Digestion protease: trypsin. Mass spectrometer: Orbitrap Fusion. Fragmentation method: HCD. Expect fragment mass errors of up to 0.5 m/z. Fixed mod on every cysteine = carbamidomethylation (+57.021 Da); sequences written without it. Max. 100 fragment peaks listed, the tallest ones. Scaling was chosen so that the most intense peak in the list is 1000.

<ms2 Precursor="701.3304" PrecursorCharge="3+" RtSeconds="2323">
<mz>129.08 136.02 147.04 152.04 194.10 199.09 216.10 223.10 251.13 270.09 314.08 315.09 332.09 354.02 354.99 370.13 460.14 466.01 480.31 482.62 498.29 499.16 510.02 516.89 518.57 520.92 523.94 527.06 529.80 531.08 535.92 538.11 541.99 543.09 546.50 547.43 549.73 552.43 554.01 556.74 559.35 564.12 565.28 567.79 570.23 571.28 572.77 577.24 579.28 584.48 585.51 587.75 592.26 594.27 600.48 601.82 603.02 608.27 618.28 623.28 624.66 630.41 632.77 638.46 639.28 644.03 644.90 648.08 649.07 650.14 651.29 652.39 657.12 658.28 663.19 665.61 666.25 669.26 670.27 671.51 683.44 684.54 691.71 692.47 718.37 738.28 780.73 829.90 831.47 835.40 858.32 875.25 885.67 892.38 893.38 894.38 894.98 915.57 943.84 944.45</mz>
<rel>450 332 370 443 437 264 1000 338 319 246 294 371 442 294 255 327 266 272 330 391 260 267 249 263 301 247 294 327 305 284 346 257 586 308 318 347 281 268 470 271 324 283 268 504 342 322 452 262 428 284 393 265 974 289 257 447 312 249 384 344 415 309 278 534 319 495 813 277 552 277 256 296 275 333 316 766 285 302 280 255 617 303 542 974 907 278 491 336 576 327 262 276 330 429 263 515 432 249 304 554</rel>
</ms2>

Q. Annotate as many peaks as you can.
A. 147.04 [y1]; 552.43 [y4]; 623.28 [y5]; 738.28 [y6]; 835.40 [y7]; 892.38 [y8]; 648.08 [y12 2+]; 780.73 [y15 2+]; 520.92 [y15 3+]; 829.90 [y16 2+]; 894.38 [y17 2+]; 944.45 [y18 2+]; 216.10 [b2]; 315.09 [b3]; 556.74 [b11 2+]; 199.09 [b2-NH3]; 136.02 [immonium Y]; 893.38 [y8 isotope]

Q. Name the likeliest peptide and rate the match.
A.
- TNVEVAGHTDSVGPDAYNQK 99%

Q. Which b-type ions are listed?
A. b2, b3 and b11.

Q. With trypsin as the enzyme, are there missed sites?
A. Count: 0.

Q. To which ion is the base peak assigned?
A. What appears at m/z 216.10 is b2, namely the first 2 residues (TN), charge 1+.